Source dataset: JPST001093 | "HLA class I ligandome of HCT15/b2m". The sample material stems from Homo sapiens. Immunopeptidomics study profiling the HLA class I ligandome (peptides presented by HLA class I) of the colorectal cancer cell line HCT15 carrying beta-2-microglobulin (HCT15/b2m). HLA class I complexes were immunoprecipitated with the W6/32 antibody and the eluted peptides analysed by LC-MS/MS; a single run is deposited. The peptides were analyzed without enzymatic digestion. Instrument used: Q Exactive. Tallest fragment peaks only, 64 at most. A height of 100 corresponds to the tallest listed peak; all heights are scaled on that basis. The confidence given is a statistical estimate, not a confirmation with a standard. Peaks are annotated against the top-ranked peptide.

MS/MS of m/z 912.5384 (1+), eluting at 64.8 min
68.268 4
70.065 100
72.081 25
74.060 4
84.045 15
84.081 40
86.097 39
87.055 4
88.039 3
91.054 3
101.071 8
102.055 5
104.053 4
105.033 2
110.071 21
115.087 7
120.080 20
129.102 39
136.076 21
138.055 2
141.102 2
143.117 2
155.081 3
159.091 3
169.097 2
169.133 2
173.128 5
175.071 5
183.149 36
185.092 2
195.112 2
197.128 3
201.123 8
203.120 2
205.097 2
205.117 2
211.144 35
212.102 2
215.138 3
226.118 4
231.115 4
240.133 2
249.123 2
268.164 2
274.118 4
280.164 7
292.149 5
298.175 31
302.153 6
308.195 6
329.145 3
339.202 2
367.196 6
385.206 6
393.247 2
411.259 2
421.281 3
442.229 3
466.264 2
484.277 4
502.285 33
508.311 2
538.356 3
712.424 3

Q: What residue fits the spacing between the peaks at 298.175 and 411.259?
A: Difference 113.084, in line with leucine or isoleucine (L/I) (residue mass 113.084).

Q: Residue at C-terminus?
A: Valine, symbol V.

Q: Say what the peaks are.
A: 70.065 = imm(P); 72.081 = imm(V); 86.097 = imm(L/I); 173.128 = a2; 175.071 = internal SS; 183.149 = internal LP-CO; 201.123 = b2; 205.117 = y2; 211.144 = internal LP; 292.149 = y3; 298.175 = b3; 308.195 = internal PLP; 385.206 = internal PLSS; 393.247 = b4-H2O; 411.259 = b4; 421.281 = internal LPLP; 484.277 = y5-H2O; 502.285 = y5; 508.311 = b5; 712.424 = y7

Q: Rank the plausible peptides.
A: SLPLPLSSV 0.98

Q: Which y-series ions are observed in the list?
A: y2, y3, y5 and y7.